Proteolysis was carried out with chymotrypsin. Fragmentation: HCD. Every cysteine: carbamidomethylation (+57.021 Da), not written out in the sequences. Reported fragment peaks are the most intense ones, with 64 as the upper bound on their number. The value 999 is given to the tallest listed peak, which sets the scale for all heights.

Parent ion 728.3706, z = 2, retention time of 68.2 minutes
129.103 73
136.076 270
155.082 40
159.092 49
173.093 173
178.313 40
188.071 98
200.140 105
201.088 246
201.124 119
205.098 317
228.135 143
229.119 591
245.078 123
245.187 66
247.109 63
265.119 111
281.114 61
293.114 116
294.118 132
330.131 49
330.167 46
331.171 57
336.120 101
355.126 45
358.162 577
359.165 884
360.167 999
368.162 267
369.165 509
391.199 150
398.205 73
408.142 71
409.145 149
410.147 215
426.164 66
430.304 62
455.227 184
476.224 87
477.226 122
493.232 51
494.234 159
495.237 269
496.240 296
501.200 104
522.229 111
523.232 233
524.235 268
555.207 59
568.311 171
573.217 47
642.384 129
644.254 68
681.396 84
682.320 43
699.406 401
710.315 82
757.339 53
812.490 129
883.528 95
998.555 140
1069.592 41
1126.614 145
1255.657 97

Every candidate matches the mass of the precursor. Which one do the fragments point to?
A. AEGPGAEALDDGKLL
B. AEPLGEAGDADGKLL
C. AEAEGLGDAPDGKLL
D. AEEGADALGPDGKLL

Answer D: AEEGADALGPDGKLL.

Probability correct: 0.99
Labelled peaks:
ion	m/z
a2+	173.093
b2+	201.088
y2+	245.187
b3+	330.131
y4+	430.304
b6-H2O+	555.207
b6+	573.217
y6+	642.384
b7+	644.254
y7-H2O+	681.396
y7+	699.406
b8+	757.339
y8+	812.490
y9+	883.528
y10+	998.555
y11+	1069.592
y12+	1126.614
y13+	1255.657